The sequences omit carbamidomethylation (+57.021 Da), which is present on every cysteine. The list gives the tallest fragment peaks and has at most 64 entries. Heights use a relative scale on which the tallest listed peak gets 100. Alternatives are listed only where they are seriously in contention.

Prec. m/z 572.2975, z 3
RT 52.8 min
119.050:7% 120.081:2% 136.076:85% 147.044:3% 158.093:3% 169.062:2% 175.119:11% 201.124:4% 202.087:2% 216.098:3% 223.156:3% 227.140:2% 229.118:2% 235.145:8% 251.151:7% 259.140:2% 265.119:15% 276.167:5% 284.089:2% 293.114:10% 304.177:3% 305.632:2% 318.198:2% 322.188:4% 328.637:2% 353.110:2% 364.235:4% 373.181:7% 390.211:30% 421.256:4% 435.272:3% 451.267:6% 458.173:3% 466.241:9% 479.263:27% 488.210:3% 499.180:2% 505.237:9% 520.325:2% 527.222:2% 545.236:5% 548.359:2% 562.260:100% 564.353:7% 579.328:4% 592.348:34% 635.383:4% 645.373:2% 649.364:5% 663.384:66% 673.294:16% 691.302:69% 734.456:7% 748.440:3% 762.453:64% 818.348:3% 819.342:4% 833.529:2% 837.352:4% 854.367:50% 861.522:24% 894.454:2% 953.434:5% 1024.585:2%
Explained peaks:
mz,ion
136.076,Imm-Y
158.093,y(1)-NH3
175.119,y(1)
201.124,a(2)
216.098,int(NT)
223.156,int(LH-CO)
229.118,b(2)
251.151,int(LH)
259.140,y(2)-NH3
265.119,int(YE-CO)
276.167,y(2)
293.114,int(YE)
322.188,int(HLA)
364.235,int(LLH)
373.181,y(3)-NH3
390.211,y(3)
421.256,int(HLAV)
435.272,int(LHLA)
451.267,a(4)
479.263,b(4)
488.210,y(4)-NH3
505.237,y(4)
545.236,y(5)-NH3
562.260,y(5)
564.353,a(5)
592.348,b(5)
645.373,b(6)-H2O
663.384,b(6)
673.294,y(6)-H2O
691.302,y(6)
734.456,a(7)
762.453,b(7)
833.529,a(8)
854.367,y(7)
861.522,b(8)
953.434,y(8)
1024.585,b(9)
Rank 1: DLLHLAVVYEGDNTR
Conf.: 99%
Mods: none; Backbone bonds with an ion: 12 of 14; From protein: Large ribosomal subunit protein uL4m (FUG_LOCUS237197, A0A4U9ELW6); Location: 96-110

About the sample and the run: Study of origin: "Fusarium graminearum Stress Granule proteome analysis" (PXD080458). Sampled organism(s): Fusarium graminearum. Digestion was done with trypsin. Data acquired on Q Exactive.